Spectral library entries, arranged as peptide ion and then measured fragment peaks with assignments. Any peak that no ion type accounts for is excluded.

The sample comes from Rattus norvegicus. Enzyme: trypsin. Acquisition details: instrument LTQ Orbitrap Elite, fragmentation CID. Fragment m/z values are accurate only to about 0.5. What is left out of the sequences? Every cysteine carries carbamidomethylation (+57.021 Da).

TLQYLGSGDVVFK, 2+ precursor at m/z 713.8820
393.22 10 y3+
506.26 15 b4+
601.29 20 b5-H2O+
606.97 69 y11++
619.35 34 b5+
620.30 14 b5+ M+1
663.53 11 y12++
664.38 23 y6+
676.18 18 b6+
704.97 47 p-H2O++
751.26 19 y7+
752.42 11 y7+ M+1
763.47 12 b7+
808.41 100 y8+
809.44 43 y8+ M+1
921.44 29 y9+
922.52 12 y9+ M+1
1084.49 29 y10+
1085.55 16 y10+ M+1
1133.51 14 b11+
1212.62 9 y11+
Reliability: almost certain, 99%

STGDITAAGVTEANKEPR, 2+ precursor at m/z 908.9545
272.28 18 y2+
646.54 18 b7+
672.40 27 y13++
714.42 27 y6+
843.57 16 y7+
899.95 38 p-H2O++
944.58 94 y8+
945.58 28 y8+ M+1
1043.65 20 y9+
1100.60 100 y10+
1101.60 40 y10+ M+1
1171.68 79 y11+
1172.61 33 y11+ M+1
1242.82 34 y12+
1243.68 16 y12+ M+1
1343.85 27 y13+
1545.79 40 b16+
1546.69 28 b16+ M+1
Reliability: almost certain, 99%

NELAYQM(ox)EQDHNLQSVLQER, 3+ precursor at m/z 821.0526
357.12 21 b3+
545.28 13 y4+
731.42 17 y6+
733.98 15 y12++
740.06 38 y18+++
783.20 12 y19+++
801.89 24 b13++
859.45 14 y7+
866.26 13 b7+ or b14++
871.76 14 y14++
935.94 24 y15++
959.08 12 b16++
1006.70 12 b17-H2O++
1017.63 97 y16++
1053.26 100 y17++
1109.84 69 y18++
Reliability: almost certain, 99%